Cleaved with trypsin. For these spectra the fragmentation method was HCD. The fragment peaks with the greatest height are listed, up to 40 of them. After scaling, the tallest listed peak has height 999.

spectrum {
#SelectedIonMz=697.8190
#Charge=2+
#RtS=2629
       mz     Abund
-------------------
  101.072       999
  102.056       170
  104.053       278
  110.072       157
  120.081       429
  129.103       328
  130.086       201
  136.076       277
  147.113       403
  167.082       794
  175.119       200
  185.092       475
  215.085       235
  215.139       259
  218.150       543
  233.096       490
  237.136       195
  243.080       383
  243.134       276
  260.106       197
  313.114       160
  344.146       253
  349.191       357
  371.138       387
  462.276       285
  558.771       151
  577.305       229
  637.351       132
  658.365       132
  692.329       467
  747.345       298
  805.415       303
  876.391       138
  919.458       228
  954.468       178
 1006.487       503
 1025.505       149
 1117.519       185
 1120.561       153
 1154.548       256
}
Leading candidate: EMQSNLDDLMAK (confidence 99%)
PTMs: none
Calculated monoisotopic mass: 1393.6218 Da
Mass error: +1.2 ppm
Ion assignments: 147.11 is y1 | 218.15 is y2 | 349.19 is y3 | 462.28 is y4 | 577.31 is y5 | 692.33 is y6 | 805.42 is y7 | 919.46 is y8 | 1006.49 is y9 | 129.10 is y1-H2O | 130.09 is y1-NH3 | 1117.52 is y10-NH3 | 558.77 is y10-H2O^2 | 243.08 is b2-H2O | 371.14 is b3-H2O | 102.06 is a1 | 233.10 is a2 | 260.11 is int(MQ) | 344.15 is int(LDD) | 101.07 is immonium Q | 104.05 is immonium M